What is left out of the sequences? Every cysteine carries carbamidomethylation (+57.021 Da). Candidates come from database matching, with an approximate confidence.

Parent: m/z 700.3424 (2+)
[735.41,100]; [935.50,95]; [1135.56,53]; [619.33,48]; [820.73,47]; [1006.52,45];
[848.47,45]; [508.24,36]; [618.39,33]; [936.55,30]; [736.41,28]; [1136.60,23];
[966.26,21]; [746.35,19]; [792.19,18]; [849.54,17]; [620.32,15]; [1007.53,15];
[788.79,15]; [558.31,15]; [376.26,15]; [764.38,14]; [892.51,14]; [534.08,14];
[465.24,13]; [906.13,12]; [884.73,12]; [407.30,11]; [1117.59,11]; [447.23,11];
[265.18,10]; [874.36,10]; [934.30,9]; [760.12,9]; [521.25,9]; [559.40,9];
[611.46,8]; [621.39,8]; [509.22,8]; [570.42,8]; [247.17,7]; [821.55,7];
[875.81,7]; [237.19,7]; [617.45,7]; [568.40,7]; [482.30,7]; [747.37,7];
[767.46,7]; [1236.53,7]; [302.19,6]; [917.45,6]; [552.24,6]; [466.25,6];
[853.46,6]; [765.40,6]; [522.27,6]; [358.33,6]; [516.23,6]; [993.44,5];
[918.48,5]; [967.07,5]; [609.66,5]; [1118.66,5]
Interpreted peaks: 407.30 y3 +MEK | 508.24 y4 +T | 735.41 y6 +VQ | 848.47 y7 +L | 935.50 y8 +S | 1006.52 y9 +A | 1135.56 y10 +E | 568.40 y10++ | 265.18 b2 +YT | 465.24 b4 +EA | 552.24 b5 +S | 764.38 b7 +LV | 892.51 b8 +Q | 993.44 b9 +T | 917.45 y8-H2O | 1117.59 y10-H2O | 247.17 b2-H2O | 376.26 b3-H2O | 447.23 b4-H2O | 534.08 b5-H2O | 746.35 b7-H2O | 874.36 b8-H2O | 237.19 a2 | 509.22 y4 iso1 | 736.41 y6 iso1 | 765.40 b7 iso1 | 849.54 y7 iso1 | 936.55 y8 iso1 | 1007.53 y9 iso1 | 1118.66 y10-H2O iso1 | 1136.60 y10 iso1
Proposed sequence: YTEASLVQTMEK
Confidence in the match: 0.99
PTMs: none; Calculated mass: 1398.6701 Da; Matched intensity: 63%; Cleavages seen: 8 of 11; Source protein: DNA topoisomerase 1 (topA, A0A1Z3NAT3); Protein positions: 495-506; Organism: Bdellovibrio bacteriovorus; Stretches of unproven order: Y1-T2, M10-K12

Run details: Sample details: organism: Bdellovibrio bacteriovorus; material: cells; extract: sucrose gradient top fraction (soluble cytosolic proteins); method: LTQ Orbitrap Velos, CID, 120 min stepped gradient. Proteolysis: trypsin. Fragmentation was done with CID. Fragment masses are of low resolution, good to about 0.5 m/z.